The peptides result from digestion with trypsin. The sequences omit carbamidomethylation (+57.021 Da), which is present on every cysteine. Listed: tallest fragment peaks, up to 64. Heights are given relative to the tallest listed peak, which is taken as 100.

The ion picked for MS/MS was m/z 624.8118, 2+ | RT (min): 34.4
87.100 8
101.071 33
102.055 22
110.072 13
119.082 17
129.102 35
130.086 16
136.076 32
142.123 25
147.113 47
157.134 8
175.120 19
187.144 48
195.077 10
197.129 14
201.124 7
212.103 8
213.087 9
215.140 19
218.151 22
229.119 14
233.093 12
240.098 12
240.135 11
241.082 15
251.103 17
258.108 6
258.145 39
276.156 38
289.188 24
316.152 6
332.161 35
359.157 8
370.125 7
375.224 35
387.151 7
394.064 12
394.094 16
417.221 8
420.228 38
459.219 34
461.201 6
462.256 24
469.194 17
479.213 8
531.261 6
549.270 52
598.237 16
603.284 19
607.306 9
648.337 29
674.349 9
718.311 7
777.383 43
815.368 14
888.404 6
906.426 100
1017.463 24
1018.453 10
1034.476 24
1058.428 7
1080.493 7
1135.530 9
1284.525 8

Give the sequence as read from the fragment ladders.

Precursor: m/z 624.8118; charge: 2+; neutral mass: 1247.609 Da.

y series read C-terminus first; origin at water plus a proton (19.018):
y1 147.113: +128.095 = K
y2 218.151: +71.038 = A
y3 289.188: +71.037 = A
y4 420.228: +131.040 = M
y5 549.270: +129.042 = E
y6 648.337: +99.067 = V
y7 777.383: +129.046 = E
y8 906.426: +129.043 = E
y9 1034.476: +128.050 = Q
y10 1135.530: +101.054 = T
What is left from the last y ion to MH+: 113.09 = L/I

Matched to ITQEEVEMAAK, 1247.607 Da calc. Caveat: nothing in these steps tells L from I.

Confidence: near certain, 99%
Peak annotations:
Imm-Q: 101.071
Imm-E: 102.055
y1-H2O: 129.102
y1-NH3: 130.086
y1: 147.113
a2: 187.144
b2-H2O: 197.129
y2-NH3: 201.124
b2: 215.140
y2: 218.151
int. EV: 229.119
int. QE-H2O: 240.098
int. QE: 258.108
y3: 289.188
int. TQE: 359.157
int. QEE: 387.151
y4: 420.228
y5-H2O: 531.261
y5: 549.270
y6: 648.337
y7: 777.383
y8: 906.426
y9-NH3: 1017.463
y9: 1034.476
y10: 1135.530